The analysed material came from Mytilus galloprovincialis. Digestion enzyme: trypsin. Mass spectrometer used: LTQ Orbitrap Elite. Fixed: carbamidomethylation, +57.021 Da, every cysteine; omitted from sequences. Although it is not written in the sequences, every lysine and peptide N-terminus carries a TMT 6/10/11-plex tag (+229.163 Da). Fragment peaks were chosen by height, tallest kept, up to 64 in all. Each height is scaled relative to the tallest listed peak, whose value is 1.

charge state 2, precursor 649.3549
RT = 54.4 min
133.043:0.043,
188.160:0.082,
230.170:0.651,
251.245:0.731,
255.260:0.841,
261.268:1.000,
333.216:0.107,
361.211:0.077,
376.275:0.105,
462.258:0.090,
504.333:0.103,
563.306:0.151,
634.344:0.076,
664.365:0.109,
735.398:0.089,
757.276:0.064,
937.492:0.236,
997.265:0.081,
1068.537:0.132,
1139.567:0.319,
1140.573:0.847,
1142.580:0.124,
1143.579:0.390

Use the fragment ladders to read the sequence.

Precursor at m/z 649.3549 and 2+, hence neutral mass 1296.695 Da.

Reading the y ions from the C-terminus, with water plus a proton (19.018) as the start:
y1 376.275: +357.257 = K(+229.16)
y2 504.333: +128.058 = Q
y3 664.365: +160.032 = C(+57.02)
y4 735.398: +71.033 = A
y6 937.492: +202.094 = a gap consistent with A + M, or T + T
Interval from the last y ion to the full peptide (MH+): 360.21 = M with the terminal +229.16

The b ions, taken from the N-terminus, build up from a proton (1.007):
b1 361.211: +360.204 = M with the terminal +229.16
b2 462.258: +101.047 = T
b3 563.306: +101.048 = T
b4 634.344: +71.038 = A
From: last b ion; to: whole peptide (MH+ - H2O); difference: 645.35 = a stretch that the mass alone does not identify

The peptide matched here is MTTACQK; its mass is calculated as 1296.694 Da.

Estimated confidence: firm
Fragment ions:
Imm-C(cam): 133.04
whole tag: 230.17
a1: 333.22
b1: 361.21
y1: 376.28
b2: 462.26
y2: 504.33
b3: 563.31
b4: 634.34
y3: 664.37
y4: 735.40
y6: 937.49